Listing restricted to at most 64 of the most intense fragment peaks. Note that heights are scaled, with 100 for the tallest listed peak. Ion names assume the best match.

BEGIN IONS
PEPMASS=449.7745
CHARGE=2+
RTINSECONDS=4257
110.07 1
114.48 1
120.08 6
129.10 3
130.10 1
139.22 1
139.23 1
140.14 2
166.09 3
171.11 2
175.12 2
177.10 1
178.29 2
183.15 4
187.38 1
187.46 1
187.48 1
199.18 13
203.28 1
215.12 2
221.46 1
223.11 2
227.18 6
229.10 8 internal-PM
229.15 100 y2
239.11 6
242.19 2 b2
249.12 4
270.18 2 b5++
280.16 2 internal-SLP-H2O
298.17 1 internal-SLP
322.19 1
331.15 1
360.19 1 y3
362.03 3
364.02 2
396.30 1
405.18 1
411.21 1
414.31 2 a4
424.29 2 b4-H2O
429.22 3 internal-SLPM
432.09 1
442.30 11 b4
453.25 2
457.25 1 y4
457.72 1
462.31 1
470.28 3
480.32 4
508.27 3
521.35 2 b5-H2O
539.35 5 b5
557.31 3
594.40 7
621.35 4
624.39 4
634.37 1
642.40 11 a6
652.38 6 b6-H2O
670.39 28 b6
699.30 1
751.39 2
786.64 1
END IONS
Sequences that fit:
  KLSLPMPI (confident)
Modifications: none; Monoisotopic mass: 897.5358 Da; Precursor error: -1.5 ppm; Share of listed intensity explained: 61%; Bonds covered: 4 of 7; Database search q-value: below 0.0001; Organism: Homo sapiens

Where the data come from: The origin of the sample is Homo sapiens. Recorded for this sample: strain: U2OS; material: cells; genotype: overexpression of TMEM55B-GFP; extract: GFP immunoprecipitation, gel bands. Digestion protease: trypsin. Setup: Orbitrap Fusion Lumos, HCD.